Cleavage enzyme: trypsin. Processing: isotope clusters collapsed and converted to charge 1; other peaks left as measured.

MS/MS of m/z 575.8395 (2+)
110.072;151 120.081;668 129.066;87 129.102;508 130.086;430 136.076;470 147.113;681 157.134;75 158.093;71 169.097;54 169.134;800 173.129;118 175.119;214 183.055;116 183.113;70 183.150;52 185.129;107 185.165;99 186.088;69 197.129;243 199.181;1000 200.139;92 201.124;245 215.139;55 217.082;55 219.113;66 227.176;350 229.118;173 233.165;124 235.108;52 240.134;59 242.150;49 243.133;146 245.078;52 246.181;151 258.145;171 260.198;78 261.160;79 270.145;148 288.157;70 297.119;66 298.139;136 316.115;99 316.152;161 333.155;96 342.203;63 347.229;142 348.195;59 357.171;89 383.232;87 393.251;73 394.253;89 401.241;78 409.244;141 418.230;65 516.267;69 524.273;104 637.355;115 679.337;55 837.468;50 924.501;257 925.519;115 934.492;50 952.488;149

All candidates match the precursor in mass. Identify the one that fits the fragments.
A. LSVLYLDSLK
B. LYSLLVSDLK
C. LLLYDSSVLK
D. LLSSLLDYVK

D = LLSSLLDYVK. Ion matches (b and y): 4 for A, 3 for B, 4 for C and 9 for D.

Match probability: 0.99
Explained peaks: 129.102 y1-H2O, 130.086 y1-NH3, 136.076 imm Y, 147.113 y1, 199.181 a2, 227.176 b2, 246.181 y2, 270.145 internal-LSS-H2O, 288.157 internal-LSS, 342.203 internal-LLD, 383.232 b4-H2O, 401.241 b4, 409.244 y3, 524.273 y4, 637.355 y5, 837.468 y7, 924.501 y8